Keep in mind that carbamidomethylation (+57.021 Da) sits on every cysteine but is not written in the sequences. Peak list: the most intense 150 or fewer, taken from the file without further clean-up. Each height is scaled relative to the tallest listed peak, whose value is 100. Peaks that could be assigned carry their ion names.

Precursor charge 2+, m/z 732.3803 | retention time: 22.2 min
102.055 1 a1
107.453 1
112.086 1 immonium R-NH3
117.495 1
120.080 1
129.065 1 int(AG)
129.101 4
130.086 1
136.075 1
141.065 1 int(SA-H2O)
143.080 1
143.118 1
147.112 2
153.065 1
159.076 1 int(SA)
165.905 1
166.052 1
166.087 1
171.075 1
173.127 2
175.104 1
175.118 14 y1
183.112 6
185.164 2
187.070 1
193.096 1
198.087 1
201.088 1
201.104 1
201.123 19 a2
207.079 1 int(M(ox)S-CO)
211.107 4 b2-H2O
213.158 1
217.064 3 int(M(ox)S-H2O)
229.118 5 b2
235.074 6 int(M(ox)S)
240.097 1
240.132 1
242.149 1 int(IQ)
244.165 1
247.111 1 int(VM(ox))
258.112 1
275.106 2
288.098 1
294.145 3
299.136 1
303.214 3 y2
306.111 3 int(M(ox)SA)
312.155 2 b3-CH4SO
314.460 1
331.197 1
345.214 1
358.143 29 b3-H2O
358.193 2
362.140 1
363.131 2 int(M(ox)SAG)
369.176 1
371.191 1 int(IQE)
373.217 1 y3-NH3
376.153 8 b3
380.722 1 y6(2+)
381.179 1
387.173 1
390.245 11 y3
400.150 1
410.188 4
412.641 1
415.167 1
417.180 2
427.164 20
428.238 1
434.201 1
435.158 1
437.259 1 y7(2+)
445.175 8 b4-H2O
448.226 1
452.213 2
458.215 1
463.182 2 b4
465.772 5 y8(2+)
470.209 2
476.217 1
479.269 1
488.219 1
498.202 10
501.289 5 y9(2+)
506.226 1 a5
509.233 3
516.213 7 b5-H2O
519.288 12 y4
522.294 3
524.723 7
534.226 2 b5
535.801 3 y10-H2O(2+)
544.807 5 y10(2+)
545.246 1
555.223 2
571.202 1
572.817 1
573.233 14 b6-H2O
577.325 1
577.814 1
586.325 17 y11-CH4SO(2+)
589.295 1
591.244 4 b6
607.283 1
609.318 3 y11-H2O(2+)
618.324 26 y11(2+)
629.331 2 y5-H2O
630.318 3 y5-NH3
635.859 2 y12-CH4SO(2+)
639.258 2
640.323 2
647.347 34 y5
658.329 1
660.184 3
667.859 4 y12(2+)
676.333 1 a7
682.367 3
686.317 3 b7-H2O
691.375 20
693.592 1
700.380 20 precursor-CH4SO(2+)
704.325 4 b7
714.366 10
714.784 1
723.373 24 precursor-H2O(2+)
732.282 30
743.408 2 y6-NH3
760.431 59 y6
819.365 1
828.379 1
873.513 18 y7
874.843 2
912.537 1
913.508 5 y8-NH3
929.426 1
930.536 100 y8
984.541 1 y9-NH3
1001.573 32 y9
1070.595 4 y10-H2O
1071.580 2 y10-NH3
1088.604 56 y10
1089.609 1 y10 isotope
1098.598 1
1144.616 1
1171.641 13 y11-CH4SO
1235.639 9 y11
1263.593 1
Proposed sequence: EVM(ox)SAGIIQESKR
Match probability: 0.99
Other possibilities: none close
Chemical formula: C60H106N18O22S
Bond coverage: 12 of 12
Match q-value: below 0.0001
Order not fixed by the main ion series: none

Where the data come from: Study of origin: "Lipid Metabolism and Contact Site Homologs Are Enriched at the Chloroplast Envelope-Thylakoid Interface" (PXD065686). Sample: Lathyrus oleraceus. Conditions of this sample: material: chloroplast membrane fraction; extract: sucrose gradient membrane fraction, in-gel tryptic digest. Enzyme used for proteolysis: trypsin. Spectra from Orbitrap Eclipse.